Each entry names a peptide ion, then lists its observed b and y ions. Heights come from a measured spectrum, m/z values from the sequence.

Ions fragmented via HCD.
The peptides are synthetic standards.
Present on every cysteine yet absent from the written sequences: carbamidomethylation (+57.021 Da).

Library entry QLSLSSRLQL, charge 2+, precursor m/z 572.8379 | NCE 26
132.10(600) (y1)
242.15(3501) (b2)
260.16(500) (y2)
329.18(800) (b3)
373.24(200) (y3)
386.72(200) (b7 2+)
408.75(300) (y7 2+)
442.27(200) (b4)
443.26(600) (b8 2+)
452.27(200) (y8 2+)
507.29(1000) (b9 2+)
508.81(100) (y9 2+)
529.35(500) (y4)
616.38(2700) (y5)
703.41(8198) (y6)
772.43(500) (b7)
816.49(2200) (y7)
885.52(700) (b8)
903.53(10000) (y8)
1016.61(600) (y9)

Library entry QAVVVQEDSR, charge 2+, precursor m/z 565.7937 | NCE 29
175.12(200) (y1)
200.10(2500) (b2)
262.15(4299) (y2)
299.17(3401) (b3)
317.64(200) (y5 2+)
367.18(500) (y6 2+)
377.18(800) (y3)
398.24(800) (b4)
416.71(400) (y7 2+)
466.25(200) (y8 2+)
497.31(200) (b5)
506.22(2000) (y4)
634.28(7002) (y5)
733.35(10000) (y6)
832.42(7900) (y7)
931.48(6099) (y8)
1002.52(700) (y9)

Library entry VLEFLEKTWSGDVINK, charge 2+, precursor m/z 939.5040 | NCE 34
147.11(3000) (y1)
213.16(8901) (b2)
261.16(10000) (y2)
342.20(7202) (b3)
374.24(3401) (y3)
473.31(2200) (y4)
489.27(3601) (b4)
602.35(1400) (b5)
645.36(1500) (y6)
695.37(300) (y12 2+)
703.35(400) (b12 2+)
731.40(1801) (b6)
732.39(3000) (y7)
768.91(900) (y13 2+)
833.43(600) (y14 2+)
859.49(1100) (b7)
889.97(800) (y15 2+)
918.47(2800) (y8)
960.54(2300) (b8)
1019.52(3501) (y9)
1146.62(700) (b9)
1147.61(2600) (y10)
1276.65(2500) (y11)
1389.74(1500) (y12)
1405.70(2500) (b12)
1504.77(700) (b13)
1536.81(800) (y13)
1665.85(500) (y14)

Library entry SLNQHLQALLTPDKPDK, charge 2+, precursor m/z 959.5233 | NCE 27
359.19(6899) (y3)
487.29(4800) (y4)
580.28(3401) (b5)
693.37(6299) (b6)
699.37(10000) (y6)
738.41(2200) (y13 2+)
800.41(3601) (y7)
859.47(5000) (y15 2+)
886.47(3899) (b16 2+)
892.46(3501) (b8)
913.50(4600) (y8)
1005.55(2600) (b9)
1097.62(3201) (y10)
1118.63(4900) (b10)
1219.68(3899) (b11)
1225.68(4800) (y11)
1338.76(5601) (y12)
1475.82(4399) (y13)

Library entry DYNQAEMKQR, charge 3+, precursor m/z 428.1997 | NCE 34
175.12(5801) (y1)
216.14(400) (y3 2+)
279.10(1801) (b2)
281.66(3201) (y4 2+)
303.18(5898) (y2)
346.18(1500) (y5 2+)
381.70(4399) (y6 2+)
431.27(4500) (y3)
445.73(2400) (y7 2+)
502.75(9502) (y8 2+)
562.31(5801) (y4)
584.28(600) (y9 2+)
691.36(6201) (y5)
762.39(10000) (y6)
890.45(400) (y7)

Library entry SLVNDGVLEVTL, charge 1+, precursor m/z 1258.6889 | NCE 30
201.12(7051) (b2)
233.15(1968) (y2)
300.19(4917) (b3)
332.22(820) (y3)
414.23(3115) (b4)
461.26(656) (y4)
529.26(5576) (b5)
574.34(492) (y5)
586.28(8359) (b6)
685.35(10000) (b7)
798.44(4753) (b8)
927.48(4753) (b9)
1026.55(984) (b10)

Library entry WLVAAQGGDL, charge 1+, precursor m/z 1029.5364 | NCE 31
132.10(400) (y1)
247.13(800) (y2)
300.17(10000) (b2)
361.17(1700) (y4)
399.24(5601) (b3)
470.28(2900) (b4)
489.23(3601) (y5)
541.31(2200) (b5)
560.27(2200) (y6)
631.30(1300) (y7)
669.37(1400) (b6)
726.39(700) (b7)
730.37(1000) (y8)

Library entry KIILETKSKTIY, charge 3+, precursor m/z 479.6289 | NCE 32
182.08(10000) (y1)
242.19(1000) (b2)
295.17(1000) (y2)
355.27(833) (b3)
370.22(667) (y6 2+)
396.21(167) (y3)
420.74(2333) (y7 2+)
468.35(667) (b4)
485.27(500) (y8 2+)
521.34(667) (b9 2+)
524.31(500) (y4)
541.81(1666) (y9 2+)
571.86(833) (b10 2+)
597.40(1000) (b5)
598.35(2333) (y10 2+)
611.34(2166) (y5)
628.40(667) (b11 2+)
654.89(1333) (y11 2+)
698.44(167) (b6)
739.43(667) (y6)
840.48(667) (y7)
969.53(667) (y8)
1082.61(667) (y9)

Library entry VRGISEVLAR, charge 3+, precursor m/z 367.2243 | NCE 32
175.12(4099) (y1)
180.12(500) (y3 2+)
229.66(100) (y4 2+)
246.16(4900) (y2)
256.18(600) (b2)
257.16(200) (b5 2+)
313.20(900) (b3)
359.24(10000) (y3)
426.28(1899) (b4)
458.31(4099) (y4)
513.31(1899) (b5)
587.35(900) (y5)
642.36(7598) (b6)
674.38(300) (y6)
741.43(700) (b7)

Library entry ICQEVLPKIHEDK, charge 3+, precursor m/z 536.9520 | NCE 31
147.11(2800) (y1)
262.14(2200) (y2)
274.12(3601) (b2)
391.18(700) (y3)
402.18(400) (b3)
433.74(3899) (y7 2+)
490.28(1300) (y8 2+)
528.24(1700) (y4)
531.22(800) (b4)
539.82(600) (y9 2+)
604.34(1899) (y10 2+)
630.29(1500) (b5)
641.33(2000) (y5)
668.37(6299) (y11 2+)
731.87(300) (b12 2+)
743.38(200) (b6)
748.38(10000) (y12 2+)
769.42(700) (y6)
866.47(8301) (y7)
979.56(2200) (y8)
1078.63(1899) (y9)
1207.67(1400) (y10)